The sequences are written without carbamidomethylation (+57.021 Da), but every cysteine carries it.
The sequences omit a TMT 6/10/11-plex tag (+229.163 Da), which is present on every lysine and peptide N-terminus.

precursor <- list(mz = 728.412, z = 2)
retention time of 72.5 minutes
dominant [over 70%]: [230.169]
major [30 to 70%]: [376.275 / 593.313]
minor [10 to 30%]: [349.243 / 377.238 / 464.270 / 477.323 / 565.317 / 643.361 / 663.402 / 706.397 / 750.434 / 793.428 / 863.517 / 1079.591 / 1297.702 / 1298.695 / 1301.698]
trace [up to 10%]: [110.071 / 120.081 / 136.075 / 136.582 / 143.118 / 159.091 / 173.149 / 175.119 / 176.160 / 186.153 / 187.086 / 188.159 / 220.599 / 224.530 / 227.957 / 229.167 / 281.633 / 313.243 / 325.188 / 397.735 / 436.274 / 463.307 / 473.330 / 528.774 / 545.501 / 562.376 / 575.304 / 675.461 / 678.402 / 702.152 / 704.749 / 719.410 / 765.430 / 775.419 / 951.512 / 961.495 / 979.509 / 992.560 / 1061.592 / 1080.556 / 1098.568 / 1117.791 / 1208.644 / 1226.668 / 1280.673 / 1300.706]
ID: FSEISWTK, 0.99
Theoretical neutral mass: 1454.8175 Da
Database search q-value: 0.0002
Precursor neutral mass: 1454.809 Da
Order not fixed by the main ion series: none
Annotation: 120.08 -> imm(F); 159.09 -> imm(W); 230.17 -> whole tag; 349.24 -> a1; 376.28 -> y1; 377.24 -> b1; 436.27 -> a2; 464.27 -> b2; 477.32 -> y2; 565.32 -> a3; 575.30 -> b3-18; 593.31 -> b3; 663.40 -> y3; 678.40 -> a4; 706.40 -> b4; 719.41 -> precursor-18^2; 750.43 -> y4; 765.43 -> a5; 775.42 -> b5-18; 793.43 -> b5; 863.52 -> y5; 951.51 -> a6; 961.50 -> b6-18; 979.51 -> b6; 992.56 -> y6; 1079.59 -> y7; 1080.56 -> b7

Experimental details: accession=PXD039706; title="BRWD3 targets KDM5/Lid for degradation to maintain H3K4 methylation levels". The sample derives from Drosophila melanogaster. Sample conditions: material: embryos; time: 18-24 h after egg laying; extract: anti-HA immunoprecipitation; mixed conditions: BRWD3-HA IP and Oregon-R control IP, 3 replicates each. Protease: trypsin. For these measurements the instrument was Orbitrap Fusion and fragmentation was done by HCD.